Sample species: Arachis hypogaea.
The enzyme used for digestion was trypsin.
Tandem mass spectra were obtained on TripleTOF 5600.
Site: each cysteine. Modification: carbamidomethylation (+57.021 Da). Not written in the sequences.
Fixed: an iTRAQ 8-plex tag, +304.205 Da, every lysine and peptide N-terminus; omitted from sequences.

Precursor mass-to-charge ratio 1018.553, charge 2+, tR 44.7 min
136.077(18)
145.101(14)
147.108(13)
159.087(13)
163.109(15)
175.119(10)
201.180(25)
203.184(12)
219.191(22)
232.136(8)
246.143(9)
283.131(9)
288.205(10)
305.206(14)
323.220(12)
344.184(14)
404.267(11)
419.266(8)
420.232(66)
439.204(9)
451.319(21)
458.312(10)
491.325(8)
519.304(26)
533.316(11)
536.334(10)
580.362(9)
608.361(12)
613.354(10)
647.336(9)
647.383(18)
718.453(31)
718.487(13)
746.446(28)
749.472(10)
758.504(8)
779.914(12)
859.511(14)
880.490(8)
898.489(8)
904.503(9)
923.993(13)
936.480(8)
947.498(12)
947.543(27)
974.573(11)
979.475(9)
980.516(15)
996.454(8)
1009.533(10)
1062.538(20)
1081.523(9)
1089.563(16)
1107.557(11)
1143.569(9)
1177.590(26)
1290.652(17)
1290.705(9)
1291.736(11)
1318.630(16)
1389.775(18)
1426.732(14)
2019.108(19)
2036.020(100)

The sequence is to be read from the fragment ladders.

Charge 2+ and m/z 1018.553 put the neutral mass of the precursor at 2035.091 Da.

y series, C-terminal residue first, counted from water plus a proton (19.018):
y1 175.119: +156.101 = R
y2 232.136: +57.017 = G
y4 458.312: +226.176 = a gap consistent with L/I + L/I
y6 718.453: +260.141 = a gap (could be F + L/I, in either order)
y8 947.543: +229.090 = a gap (could be Q + T, in either order)
y10 1177.590: +230.047 = a gap consistent with D + D
The last y ion falls 858.51 short of MH+, which corresponds to a stretch that the mass alone does not identify

In the b series, reading runs from the N-terminus and begins at a proton (1.007):
b1 420.232: +419.225 = D with the terminal +304.21
b2 519.304: +99.072 = V
b4 746.446: +227.142 = a gap (could be A + R, or L/I + N, or Q + V, in either order)
b5 859.511: +113.065 = L/I
b7 1089.563: +230.052 = a gap consistent with D + D
b9 1318.630: +229.067 = a gap (could be D + N, in either order)

Result: DV<227.142>L<230.052><229.067><260.141><226.176>GR, incomplete where a mass is shown. Mass does not tell L from I, so L stands for either.

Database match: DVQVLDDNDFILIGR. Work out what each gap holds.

227.142: QV, 227.127 by calculation
230.052: DD, 230.054 by calculation
229.067: ND, 229.070 by calculation
260.141: FI, 260.152 by calculation
226.176: LI, 226.168 by calculation
Peptide mass: 2035.089 Da (calculated).

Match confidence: confident
Assignments: 175.119 (y(1)) | 232.136 (y(2)) | 420.232 (b(1)) | 458.312 (y(4)) | 519.304 (b(2)) | 718.453 (y(6)) | 746.446 (b(4)) | 859.511 (b(5)) | 947.543 (y(8)) | 1009.533 (p-18^2+) | 1062.538 (y(9)) | 1089.563 (b(7)) | 1177.590 (y(10)) | 1290.652 (y(11)) | 1318.630 (b(9))